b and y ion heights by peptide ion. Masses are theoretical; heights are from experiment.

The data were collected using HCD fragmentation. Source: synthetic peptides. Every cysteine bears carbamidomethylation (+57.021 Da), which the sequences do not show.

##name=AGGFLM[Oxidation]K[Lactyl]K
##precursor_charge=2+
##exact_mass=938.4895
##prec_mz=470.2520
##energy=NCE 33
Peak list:
(129.066,0.390) = b2
(147.113,0.142) = y1
(186.087,0.255) = b3
(304.178,0.135) = y4^2+
(333.156,0.059) = b4
(347.229,0.646) = y2
(377.712,0.191) = y5^2+
(406.223,0.034) = y6^2+
(434.733,0.036) = y7^2+
(446.240,0.017) = b5
(494.264,0.824) = y3
(607.348,1.000) = y4
(754.417,0.172) = y5
(811.438,0.252) = y6
(868.460,0.335) = y7
//

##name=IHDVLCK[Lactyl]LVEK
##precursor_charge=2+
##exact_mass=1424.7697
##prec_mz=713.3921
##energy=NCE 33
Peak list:
(147.113,0.225) = y1
(251.150,1.000) = b2
(276.155,0.231) = y2
(366.177,0.582) = b3
(375.224,0.196) = y3
(465.246,0.234) = b4
(488.308,0.170) = y4
(578.330,0.102) = b5
(688.424,0.107) = y5
//

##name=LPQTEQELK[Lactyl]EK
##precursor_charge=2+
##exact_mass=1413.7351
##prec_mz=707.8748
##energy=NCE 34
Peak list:
(147.113,0.623) = y1
(211.144,0.133) = b2
(276.155,0.174) = y2
(339.203,0.114) = b3
(476.271,0.343) = y3
(589.356,0.258) = y4
(651.333,0.908) = y10^2+
(718.398,0.181) = y5
(826.394,0.131) = b7
(846.457,0.232) = y6
(975.499,0.229) = y7
(1076.547,1.000) = y8
(1204.606,0.396) = y9
(1301.658,0.115) = y10
//